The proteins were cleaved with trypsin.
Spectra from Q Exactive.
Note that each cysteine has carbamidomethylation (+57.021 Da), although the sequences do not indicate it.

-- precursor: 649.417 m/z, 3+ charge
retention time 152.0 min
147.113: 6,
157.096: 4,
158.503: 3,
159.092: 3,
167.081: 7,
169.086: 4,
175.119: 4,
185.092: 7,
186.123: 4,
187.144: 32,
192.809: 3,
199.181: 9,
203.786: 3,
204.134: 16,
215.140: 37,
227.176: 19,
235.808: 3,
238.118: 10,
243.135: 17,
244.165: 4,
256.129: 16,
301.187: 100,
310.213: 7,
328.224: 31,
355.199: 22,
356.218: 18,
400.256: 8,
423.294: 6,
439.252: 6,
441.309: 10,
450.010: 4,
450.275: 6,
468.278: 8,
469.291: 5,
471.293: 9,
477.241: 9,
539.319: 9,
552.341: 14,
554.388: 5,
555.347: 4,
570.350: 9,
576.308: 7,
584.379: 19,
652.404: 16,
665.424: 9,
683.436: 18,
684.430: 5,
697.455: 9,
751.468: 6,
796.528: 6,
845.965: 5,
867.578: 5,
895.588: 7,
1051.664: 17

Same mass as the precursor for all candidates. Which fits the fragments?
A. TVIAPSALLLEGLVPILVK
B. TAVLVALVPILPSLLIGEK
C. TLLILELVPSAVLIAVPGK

Option C.

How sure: very strong, 99%
Peak assignments:
147.113  y1
157.096  internal-PS-CO
167.081  internal-PS-H2O
185.092  internal-PS
186.123  y2-H2O
187.144  a2
199.181  internal-LL-CO
204.134  y2
215.140  b2
227.176  internal-LL
238.118  internal-PSA-H2O
243.135  internal-LE
256.129  internal-PSA
301.187  y3
310.213  b3-H2O
328.224  b3
355.199  internal-VPSA
356.218  internal-ILE
400.256  y4
423.294  b4-H2O
441.309  b4
469.291  y10-NH3^2
471.293  y5
554.388  b5
584.379  y6
665.424  b6-H2O
683.436  b6
697.455  y7
796.528  b7
867.578  y9
895.588  b8
1051.664  y11